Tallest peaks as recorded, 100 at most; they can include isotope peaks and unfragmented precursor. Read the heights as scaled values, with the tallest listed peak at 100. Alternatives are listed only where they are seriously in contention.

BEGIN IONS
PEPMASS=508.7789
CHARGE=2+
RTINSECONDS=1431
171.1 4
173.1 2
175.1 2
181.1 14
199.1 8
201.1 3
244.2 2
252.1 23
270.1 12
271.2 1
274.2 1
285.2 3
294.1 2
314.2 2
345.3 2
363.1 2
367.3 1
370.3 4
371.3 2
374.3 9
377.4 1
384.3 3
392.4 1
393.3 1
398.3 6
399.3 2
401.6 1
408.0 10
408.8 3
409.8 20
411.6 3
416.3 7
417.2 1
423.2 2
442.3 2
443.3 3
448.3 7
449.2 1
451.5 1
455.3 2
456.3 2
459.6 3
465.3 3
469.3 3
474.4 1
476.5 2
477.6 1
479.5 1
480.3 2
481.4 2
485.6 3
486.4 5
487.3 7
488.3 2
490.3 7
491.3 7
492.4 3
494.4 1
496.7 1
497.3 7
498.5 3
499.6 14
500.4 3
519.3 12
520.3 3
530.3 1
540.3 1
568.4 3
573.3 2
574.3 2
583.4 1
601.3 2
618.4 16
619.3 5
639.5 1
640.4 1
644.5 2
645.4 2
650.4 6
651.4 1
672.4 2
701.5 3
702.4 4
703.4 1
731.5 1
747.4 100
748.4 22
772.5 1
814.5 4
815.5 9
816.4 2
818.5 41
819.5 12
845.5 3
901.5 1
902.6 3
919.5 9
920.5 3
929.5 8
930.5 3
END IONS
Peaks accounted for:
mz,ion
171.1,a2
181.1,b2-H2O
199.1,b2
252.1,b3-H2O
270.1,b3
345.3,y3
374.3,y7²⁺
398.3,y4-H2O
409.8,y8²⁺
416.3,y4
417.2,y4 M+1
469.3,y5-H2O
487.3,y5
488.3,y5 M+1
499.6,p-H2O²⁺
573.3,a6
601.3,b6
650.4,y6
651.4,y6 M+1
747.4,y7
748.4,y7 M+1
814.5,a9
818.5,y8
819.5,y8 M+1
902.6,y9-NH3
919.5,y9
920.5,y9 M+1
Putative peptide: PTAPYAAAVR [high]
Theoretical neutral mass: 1015.5451 Da
Error: -1.8 ppm
Explained intensity: 61%
Backbone bonds with an ion: 7 of 9
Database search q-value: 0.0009

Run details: The sample originates from Mycobacterium tuberculosis variant bovis BCG. The proteomes of membrane vesicles (extracellular vesicles) from Mycobacterium bovis BCG were compared between two culture conditions: static culture in Sauton's medium, used for vaccine production, and planktonic culture in Mueller-Hinton II broth. Two samples came from each condition. Sample conditions: strain: BCG; material: membrane vesicles; extract: SDS-PAGE in-gel tryptic digest. Protein cleavage by trypsin. Instrument = LTQ Orbitrap Velos Pro. MS2 resolution: low (0.5 m/z tolerance).